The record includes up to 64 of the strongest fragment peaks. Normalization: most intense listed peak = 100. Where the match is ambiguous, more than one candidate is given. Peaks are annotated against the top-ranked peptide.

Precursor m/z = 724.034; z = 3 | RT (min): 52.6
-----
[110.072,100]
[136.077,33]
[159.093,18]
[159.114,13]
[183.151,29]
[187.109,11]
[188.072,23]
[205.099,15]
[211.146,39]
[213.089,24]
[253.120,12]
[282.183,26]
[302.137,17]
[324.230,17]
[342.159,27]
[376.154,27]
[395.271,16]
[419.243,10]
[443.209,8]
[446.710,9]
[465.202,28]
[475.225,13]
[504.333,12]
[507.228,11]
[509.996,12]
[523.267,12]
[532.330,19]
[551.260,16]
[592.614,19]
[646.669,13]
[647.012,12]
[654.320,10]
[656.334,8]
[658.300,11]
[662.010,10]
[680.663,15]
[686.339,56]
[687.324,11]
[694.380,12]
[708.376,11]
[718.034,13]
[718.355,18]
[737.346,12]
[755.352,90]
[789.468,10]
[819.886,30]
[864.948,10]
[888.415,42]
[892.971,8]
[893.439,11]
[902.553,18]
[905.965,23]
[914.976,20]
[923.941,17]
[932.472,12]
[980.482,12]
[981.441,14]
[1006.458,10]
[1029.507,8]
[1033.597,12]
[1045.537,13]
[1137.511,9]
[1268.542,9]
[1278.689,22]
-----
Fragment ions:
- 110.07: immonium H
- 755.35: y(6)
- 686.34: y(18)+++
- 888.42: y(15)++
- 211.15: b(2)
- 819.89: y(14)++
- 183.15: a(2)
- 342.16: y(2)
- 282.18: internal PLA
- 905.97: b(17)-H2O++
- 1278.69: b(12)
- 914.98: b(17)++
- 532.33: b(5)
- 718.36: parent-NH3+++
- 902.55: b(9)
- 159.09: immonium W
- 324.23: b(3)
- 923.94: y(16)++
- 551.26: internal PTNTH
- 395.27: b(4)
- 205.10: y(1)
- 718.03: parent-H2O+++
- 1033.60: b(10)
- 504.33: a(5)
- 737.35: y(6)-H2O
- 980.48: y(17)++
- 708.38: b(13)++
- 658.30: y(5)
- 419.24: internal PLAH
- 789.47: b(8)
- 1006.46: y(8)
- 446.71: y(7)++
- 1268.54: y(10)
- 1137.51: y(9)
- 443.21: y(3)
First choice: LPLAHGSLLMMNHPTNTHW
ID confidence: very high
Mods: none
Molecular formula: C97H148N28O25S2
Matched intensity: 66%
Backbone bonds with an ion: 15 of 18

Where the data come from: Origin (species): Homo sapiens. Fragmentation = HCD.